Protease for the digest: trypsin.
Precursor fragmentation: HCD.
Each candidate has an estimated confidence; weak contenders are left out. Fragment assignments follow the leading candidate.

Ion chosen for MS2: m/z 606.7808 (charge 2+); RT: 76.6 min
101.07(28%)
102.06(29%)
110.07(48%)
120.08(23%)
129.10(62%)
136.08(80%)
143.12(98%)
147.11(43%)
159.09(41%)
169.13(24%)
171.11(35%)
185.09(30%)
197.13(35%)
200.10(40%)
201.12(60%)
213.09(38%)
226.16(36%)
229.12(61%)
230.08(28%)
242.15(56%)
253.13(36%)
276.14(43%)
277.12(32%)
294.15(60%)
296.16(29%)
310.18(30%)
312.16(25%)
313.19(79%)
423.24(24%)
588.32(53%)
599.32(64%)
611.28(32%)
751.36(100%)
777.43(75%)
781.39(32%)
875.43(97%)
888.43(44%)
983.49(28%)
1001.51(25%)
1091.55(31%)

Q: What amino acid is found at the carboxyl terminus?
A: Residue: lysine (K).

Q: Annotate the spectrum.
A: 129.10 y1-H2O, 136.08 Imm-Y, 147.11 y1, 159.09 Imm-W, 230.08 b2, 310.18 y2, 611.28 y4, 781.39 y6, 983.49 y8

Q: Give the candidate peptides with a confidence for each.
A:
1. NDTTGIWDYK (confidence 99%)

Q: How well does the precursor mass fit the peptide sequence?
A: theoretical_mz=606.7802; error=+1.0 ppm.